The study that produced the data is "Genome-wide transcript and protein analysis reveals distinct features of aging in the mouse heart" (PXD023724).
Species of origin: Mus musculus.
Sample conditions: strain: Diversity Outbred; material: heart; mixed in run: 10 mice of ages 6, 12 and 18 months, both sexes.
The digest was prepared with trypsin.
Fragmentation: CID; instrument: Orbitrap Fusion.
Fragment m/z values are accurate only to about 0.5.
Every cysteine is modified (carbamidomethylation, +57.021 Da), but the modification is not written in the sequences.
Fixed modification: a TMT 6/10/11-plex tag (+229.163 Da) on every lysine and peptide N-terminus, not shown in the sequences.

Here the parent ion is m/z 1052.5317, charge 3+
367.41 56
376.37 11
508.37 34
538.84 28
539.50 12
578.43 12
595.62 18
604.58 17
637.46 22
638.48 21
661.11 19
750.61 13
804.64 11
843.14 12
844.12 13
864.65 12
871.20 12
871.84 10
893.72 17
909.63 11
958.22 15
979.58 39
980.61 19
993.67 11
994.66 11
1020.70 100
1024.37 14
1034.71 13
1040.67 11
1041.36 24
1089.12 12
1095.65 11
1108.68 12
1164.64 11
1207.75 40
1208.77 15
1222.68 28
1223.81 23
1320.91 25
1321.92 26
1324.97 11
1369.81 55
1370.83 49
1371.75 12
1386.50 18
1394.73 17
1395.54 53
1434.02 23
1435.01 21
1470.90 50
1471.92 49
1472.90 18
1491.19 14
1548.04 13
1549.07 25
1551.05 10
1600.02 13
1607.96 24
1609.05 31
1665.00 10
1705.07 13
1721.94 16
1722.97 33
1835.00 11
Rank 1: HPN[Deamidated]GTQETILLNHTFNETQIEWFR 60%; else HPNGTQ[Deamidated]ETILLNHTFNETQIEWFR 15%; else HPNGTQETILLNHTFNETQIEWFR with an M+1 precursor 5%; else HPNGTQETILLN[Deamidated]HTFNETQIEWFR 5%
Organism: Mus musculus
Precursor neutral mass: 3154.573 Da
Assigned peaks, assuming the first: 508.37 (y3), 637.46 (y4), 750.61 (y5), 979.58 (y7), 1108.68 (y8), 1222.68 (y9), 1369.81 (y10), 1470.90 (y11), 1607.96 (y12), 804.64 (y12(2+)), 1721.94 (y13), 1835.00 (y14), 1395.54 (y23(2+)), 367.41 (b1), 1095.65 (b8), 1321.92 (b10), 1549.07 (b12), 1089.12 (b17(2+)), 1324.97 (b21(2+)), 1386.50 (y23-18(2+)), 980.61 (y7 13C), 1223.81 (y9 13C), 1370.83 (y10 13C), 1471.92 (y11 13C)